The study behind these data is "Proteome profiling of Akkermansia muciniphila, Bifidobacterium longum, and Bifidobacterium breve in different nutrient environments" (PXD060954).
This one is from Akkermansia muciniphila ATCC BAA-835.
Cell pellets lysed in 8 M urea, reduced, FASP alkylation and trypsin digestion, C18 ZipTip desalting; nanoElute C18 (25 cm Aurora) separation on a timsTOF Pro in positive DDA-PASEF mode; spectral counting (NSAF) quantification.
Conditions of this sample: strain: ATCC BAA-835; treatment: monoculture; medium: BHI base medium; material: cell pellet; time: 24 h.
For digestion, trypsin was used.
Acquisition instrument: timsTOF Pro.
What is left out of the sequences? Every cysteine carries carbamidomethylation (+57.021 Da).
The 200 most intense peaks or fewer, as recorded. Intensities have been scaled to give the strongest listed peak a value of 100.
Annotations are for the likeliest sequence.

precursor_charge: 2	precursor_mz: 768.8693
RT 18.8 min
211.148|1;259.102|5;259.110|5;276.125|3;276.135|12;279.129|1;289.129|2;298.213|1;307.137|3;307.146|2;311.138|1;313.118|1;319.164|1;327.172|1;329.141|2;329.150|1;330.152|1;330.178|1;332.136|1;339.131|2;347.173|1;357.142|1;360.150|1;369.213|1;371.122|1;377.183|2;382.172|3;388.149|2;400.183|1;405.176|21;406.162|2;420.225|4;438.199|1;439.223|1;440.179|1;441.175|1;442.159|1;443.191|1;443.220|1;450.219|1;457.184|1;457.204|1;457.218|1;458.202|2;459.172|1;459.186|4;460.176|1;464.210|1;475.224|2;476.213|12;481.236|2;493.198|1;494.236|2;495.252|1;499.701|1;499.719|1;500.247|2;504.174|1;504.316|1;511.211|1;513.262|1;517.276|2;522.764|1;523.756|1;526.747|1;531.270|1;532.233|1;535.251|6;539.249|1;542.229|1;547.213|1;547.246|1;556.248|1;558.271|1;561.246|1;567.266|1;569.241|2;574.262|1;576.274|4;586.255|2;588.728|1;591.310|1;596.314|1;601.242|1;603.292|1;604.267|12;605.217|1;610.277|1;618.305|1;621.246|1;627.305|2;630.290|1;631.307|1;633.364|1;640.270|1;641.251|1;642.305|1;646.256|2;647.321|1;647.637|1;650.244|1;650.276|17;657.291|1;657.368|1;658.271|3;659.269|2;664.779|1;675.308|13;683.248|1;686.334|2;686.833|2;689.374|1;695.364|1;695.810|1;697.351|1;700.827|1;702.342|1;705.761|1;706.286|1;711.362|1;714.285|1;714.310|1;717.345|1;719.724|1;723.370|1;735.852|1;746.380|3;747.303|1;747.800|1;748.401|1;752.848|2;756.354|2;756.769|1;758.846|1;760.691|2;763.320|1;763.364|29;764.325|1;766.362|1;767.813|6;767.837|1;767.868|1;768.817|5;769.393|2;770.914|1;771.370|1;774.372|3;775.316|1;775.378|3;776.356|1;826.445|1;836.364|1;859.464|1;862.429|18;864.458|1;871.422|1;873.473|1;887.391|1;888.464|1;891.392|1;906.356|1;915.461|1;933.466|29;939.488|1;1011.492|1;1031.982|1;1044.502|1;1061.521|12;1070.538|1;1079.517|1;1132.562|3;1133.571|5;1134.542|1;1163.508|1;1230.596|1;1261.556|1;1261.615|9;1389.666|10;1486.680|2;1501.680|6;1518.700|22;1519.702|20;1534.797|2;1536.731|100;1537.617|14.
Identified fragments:
- y(2), 307.146
- y(3), 420.225
- y(4), 535.251
- y(5), 650.276
- y(6), 763.364
- y(7), 862.429
- y(8), 933.466
- y(9), 1061.521
- y(9) 2+, 531.270
- y(10), 1132.562
- y(11), 1261.615
- y(11) 2+, 631.307
- y(12), 1389.666
- b(2), 276.135
- b(3), 405.176
- b(4), 476.213
- b(5), 604.267
- b(6), 675.308
- b(7), 774.372
- b(11), 1230.596
- y(8)-H2O, 915.461
- y(9)-NH3, 1044.502
- y(10)-NH3 2+, 558.271
- y(12)-H2O 2+, 686.334
- b(2)-NH3, 259.110
- b(3)-NH3, 388.149
- b(4)-H2O, 458.202
- b(4)-NH3, 459.186
- b(5)-H2O, 586.255
- b(6)-H2O, 657.291
- b(6)-NH3, 658.271
- b(7)-H2O, 756.354
- a(3), 377.183
- a(5), 576.274
- a(7), 746.380
- p, 1536.731
- int QEA, 329.141
- int EAQA, 400.183
- int QEAQ, 457.204
- int DDLC, 504.174
- b(6)-NH3 isotope, 659.269
- y(12)-H2O 2+ isotope, 686.833
Candidate sequences:
#1 FQEAQAVLDDLCK (prob. 99%)
Elemental formula: C66H105N17O23S | Theoretical neutral mass: 1535.7290 Da | Explained intensity: 60% | From protein: Redoxin domain protein (Amuc_0260, B2UMF4) | Location: 261-273 | Organism: Akkermansia muciniphila | Order not shown by the fragments: C12-K13